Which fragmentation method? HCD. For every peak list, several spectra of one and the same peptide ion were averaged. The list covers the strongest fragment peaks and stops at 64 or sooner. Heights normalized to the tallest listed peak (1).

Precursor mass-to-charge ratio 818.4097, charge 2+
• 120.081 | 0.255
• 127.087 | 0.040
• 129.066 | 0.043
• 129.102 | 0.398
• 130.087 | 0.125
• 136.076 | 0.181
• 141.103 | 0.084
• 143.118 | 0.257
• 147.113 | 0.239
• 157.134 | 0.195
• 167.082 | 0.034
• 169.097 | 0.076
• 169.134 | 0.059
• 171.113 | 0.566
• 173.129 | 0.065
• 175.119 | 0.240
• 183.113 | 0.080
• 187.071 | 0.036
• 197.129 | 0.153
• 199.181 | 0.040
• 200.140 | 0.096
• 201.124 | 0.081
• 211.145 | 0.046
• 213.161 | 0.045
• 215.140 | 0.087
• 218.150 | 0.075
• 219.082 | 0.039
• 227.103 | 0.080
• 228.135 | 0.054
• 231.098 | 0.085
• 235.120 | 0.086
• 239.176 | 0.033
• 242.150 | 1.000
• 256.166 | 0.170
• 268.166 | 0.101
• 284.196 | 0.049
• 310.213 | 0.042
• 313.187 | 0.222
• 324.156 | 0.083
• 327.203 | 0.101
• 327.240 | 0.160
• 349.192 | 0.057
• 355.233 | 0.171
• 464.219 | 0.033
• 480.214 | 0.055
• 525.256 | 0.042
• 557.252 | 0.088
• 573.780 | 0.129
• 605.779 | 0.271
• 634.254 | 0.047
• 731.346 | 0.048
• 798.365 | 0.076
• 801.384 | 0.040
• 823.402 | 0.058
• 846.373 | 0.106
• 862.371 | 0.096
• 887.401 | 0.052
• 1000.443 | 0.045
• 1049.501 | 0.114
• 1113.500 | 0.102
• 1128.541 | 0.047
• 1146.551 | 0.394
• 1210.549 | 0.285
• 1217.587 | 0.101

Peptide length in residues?
The peptide is 15 residues long.

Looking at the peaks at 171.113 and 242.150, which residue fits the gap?
The gap comes to 71.037. The residue that fits is alanine (A), residue mass 71.037.

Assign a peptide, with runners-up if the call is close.
AVAIAPPEM(+15.99)YIDMAK - good

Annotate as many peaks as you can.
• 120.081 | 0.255 ?
• 127.087 | 0.040 ?
• 129.066 | 0.043 ?
• 129.102 | 0.398 y1-H2O
• 130.087 | 0.125 y1-NH3
• 136.076 | 0.181 Imm-Y
• 141.103 | 0.084 internal AP-CO
• 143.118 | 0.257 a2
• 147.113 | 0.239 y1
• 157.134 | 0.195 ?
• 167.082 | 0.034 ?
• 169.097 | 0.076 internal AP
• 169.134 | 0.059 ?
• 171.113 | 0.566 b2
• 173.129 | 0.065 ?
• 175.119 | 0.240 ?
• 183.113 | 0.080 ?
• 187.071 | 0.036 ?
• 197.129 | 0.153 ?
• 199.181 | 0.040 ?
• 200.140 | 0.096 y2-H2O
• 201.124 | 0.081 y2-NH3
• 211.145 | 0.046 ?
• 213.161 | 0.045 ?
• 215.140 | 0.087 ?
• 218.150 | 0.075 y2
• 219.082 | 0.039 ?
• 227.103 | 0.080 internal PE
• 228.135 | 0.054 ?
• 231.098 | 0.085 ?
• 235.120 | 0.086 ?
• 239.176 | 0.033 ?
• 242.150 | 1.000 b3
• 256.166 | 0.170 internal AIA
• 268.166 | 0.101 ?
• 284.196 | 0.049 internal VAI
• 310.213 | 0.042 ?
• 313.187 | 0.222 ?
• 324.156 | 0.083 internal PPE
• 327.203 | 0.101 ?
• 327.240 | 0.160 a4
• 349.192 | 0.057 y3
• 355.233 | 0.171 b4
• 464.219 | 0.033 y4
• 480.214 | 0.055 ?
• 525.256 | 0.042 y9-CH4SO^2
• 557.252 | 0.088 y9^2
• 573.780 | 0.129 y10-CH4SO^2
• 605.779 | 0.271 y10^2
• 634.254 | 0.047 internal PPEM(+15.99)Y
• 731.346 | 0.048 ?
• 798.365 | 0.076 ?
• 801.384 | 0.040 ?
• 823.402 | 0.058 y7-CH4SO
• 846.373 | 0.106 ?
• 862.371 | 0.096 ?
• 887.401 | 0.052 y7
• 1000.443 | 0.045 ?
• 1049.501 | 0.114 y9-CH4SO
• 1113.500 | 0.102 y9
• 1128.541 | 0.047 ?
• 1146.551 | 0.394 y10-CH4SO
• 1210.549 | 0.285 y10
• 1217.587 | 0.101 y11-CH4SO

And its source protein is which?
Triosephosphate isomerase (tpiA, P0A858), residues 37 to 51.

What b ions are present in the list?
b2, b3 and b4.

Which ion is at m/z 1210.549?
You are looking at y10 at m/z 1210.549, which corresponds to the last 10 residues (PPEMYIDMAK), charge 1+.

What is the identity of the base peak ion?
What appears at m/z 242.150 is b3, namely the first 3 residues (AVA), charge 1+.